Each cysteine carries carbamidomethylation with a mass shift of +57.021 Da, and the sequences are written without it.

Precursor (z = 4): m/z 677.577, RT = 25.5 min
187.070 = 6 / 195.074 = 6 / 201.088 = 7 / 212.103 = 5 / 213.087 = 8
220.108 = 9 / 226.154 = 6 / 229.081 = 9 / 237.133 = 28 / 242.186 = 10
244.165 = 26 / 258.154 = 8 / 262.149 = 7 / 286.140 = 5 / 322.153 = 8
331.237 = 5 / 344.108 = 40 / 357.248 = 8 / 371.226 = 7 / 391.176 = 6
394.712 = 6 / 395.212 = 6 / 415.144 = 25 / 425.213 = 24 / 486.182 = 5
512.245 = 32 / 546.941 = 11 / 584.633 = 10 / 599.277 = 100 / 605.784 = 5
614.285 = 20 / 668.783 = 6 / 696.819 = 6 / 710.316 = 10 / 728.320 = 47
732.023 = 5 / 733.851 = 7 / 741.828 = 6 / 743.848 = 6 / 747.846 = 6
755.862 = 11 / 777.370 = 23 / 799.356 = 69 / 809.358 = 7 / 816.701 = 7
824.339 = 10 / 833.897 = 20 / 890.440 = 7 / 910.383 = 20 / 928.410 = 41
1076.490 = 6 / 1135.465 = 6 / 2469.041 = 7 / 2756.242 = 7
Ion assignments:
262.149 → y2
425.213 → y3
512.245 → y4
599.277 → y5
728.320 → y6
799.356 → y7
928.410 → y8
242.186 → b2
371.226 → b3
833.897 → b14²⁺
890.440 → b15²⁺
710.316 → y6-H2O
391.176 → y7-H2O²⁺
910.383 → y8-H2O
743.848 → b13-NH3²⁺
187.070 → internal EG
201.088 → internal EA
Putative peptide: LKEEGNEQFKKGDYIEAESSYSR (90%)
Modified residues: none; Share of listed intensity explained: 52%; Cleavages seen: 10 of 22; Neutral mass: 2706.279 Da

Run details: Sample: Homo sapiens. Sample conditions: clinical group: rheumatoid arthritis; material: CD4+ T cells; method: LC-MS/MS Q Exactive. Proteins were cut into peptides with trypsin. Fragment ions were generated by HCD.